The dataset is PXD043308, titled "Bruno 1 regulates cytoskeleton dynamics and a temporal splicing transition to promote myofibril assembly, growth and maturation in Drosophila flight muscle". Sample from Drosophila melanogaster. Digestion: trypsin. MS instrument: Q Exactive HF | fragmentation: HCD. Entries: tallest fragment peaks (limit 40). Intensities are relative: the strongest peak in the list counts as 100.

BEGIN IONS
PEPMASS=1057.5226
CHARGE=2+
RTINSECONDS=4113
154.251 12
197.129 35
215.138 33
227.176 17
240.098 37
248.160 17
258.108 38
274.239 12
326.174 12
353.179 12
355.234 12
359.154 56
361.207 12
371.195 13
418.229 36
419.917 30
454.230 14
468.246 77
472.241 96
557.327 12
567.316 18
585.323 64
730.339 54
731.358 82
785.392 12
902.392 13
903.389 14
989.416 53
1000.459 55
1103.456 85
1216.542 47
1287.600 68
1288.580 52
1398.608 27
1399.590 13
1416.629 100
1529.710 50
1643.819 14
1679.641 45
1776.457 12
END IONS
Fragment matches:
- b2-H2O, 197.129
- b2, 215.138
- int LI, 227.176
- int EQ-H2O, 240.098
- y2, 248.160
- int EQ, 258.108
- b3-H2O, 326.174
- int EQL-H2O, 353.179
- int QLI, 355.234
- int TEQ, 359.154
- int EQL, 371.195
- b4-H2O, 454.230
- y4, 468.246
- b4, 472.241
- a5, 557.327
- b5-H2O, 567.316
- b5, 585.323
- y6, 730.339
- y8, 902.392
- y8 iso1, 903.389
- y9, 989.416
- y10, 1103.456
- y11, 1216.542
- y12, 1287.600
- y13-H2O, 1398.608
- y13-NH3, 1399.590
- y13, 1416.629
- y14, 1529.710
Shortlist:
#1 ITEQLIEAINSGDFDGYTK	99%
Modifications: none
Intensity explained: 74%
Bonds covered: 12 of 18
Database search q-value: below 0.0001
Organism: Drosophila melanogaster
Residues the ladder does not order: I1-T2, E3-Q4, G12-D13, F14-D15, G16-Y17, T18-K19